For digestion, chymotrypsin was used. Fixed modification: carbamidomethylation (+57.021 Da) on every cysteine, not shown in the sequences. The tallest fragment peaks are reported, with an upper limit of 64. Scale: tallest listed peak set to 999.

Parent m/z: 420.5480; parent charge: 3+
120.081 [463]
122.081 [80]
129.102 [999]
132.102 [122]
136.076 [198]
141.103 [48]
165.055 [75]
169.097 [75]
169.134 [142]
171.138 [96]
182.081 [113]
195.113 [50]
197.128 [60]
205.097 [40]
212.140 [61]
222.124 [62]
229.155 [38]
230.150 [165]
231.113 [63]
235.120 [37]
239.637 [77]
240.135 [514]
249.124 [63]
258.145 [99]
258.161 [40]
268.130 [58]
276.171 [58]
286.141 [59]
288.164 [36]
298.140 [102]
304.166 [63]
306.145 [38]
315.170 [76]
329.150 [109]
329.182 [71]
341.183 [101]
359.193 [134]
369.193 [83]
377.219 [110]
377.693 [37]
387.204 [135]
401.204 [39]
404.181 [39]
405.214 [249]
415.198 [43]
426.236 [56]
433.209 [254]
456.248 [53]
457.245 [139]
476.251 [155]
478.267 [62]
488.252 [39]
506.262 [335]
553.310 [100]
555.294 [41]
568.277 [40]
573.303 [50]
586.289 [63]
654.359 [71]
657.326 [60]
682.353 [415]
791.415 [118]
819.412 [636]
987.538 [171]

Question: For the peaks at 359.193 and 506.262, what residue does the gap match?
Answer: The gap comes to 147.069. The residue that fits is phenylalanine (F), residue mass 147.068.

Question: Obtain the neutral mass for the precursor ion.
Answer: Multiplying (m/z − 1.00728) by 3 gives a neutral mass of 1258.622 Da.

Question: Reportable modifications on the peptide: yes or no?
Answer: No modifications to list.

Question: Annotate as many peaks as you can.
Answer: 182.081 = y1 +Y, 329.150 = y2 +F, 457.245 = y3 +K, 586.289 = y4 +E, 657.326 = y5 +A, 377.693 = y6^2 +P, 230.150 = b2 +TK, 359.193 = b3 +E, 506.262 = b4 +F, 568.277 = y4-H2O, 212.140 = b2-H2O, 341.183 = b3-H2O, 488.252 = b4-H2O, 478.267 = a4, 298.140 = int PAE, 329.182 = int AEK, 387.204 = int KEF-H2O, 405.214 = int KEF, 426.236 = int PAEK, 476.251 = int AEKF, 573.303 = int PAEKF, 120.081 = imm(F), 136.076 = imm(Y)

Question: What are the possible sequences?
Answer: TKEFPAEKFY, probability 99%

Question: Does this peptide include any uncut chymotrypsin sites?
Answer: The number of missed sites is 1: after F9.

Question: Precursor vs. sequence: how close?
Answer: Taking 420.5484 as the calculated m/z, the error equals -1.0 ppm.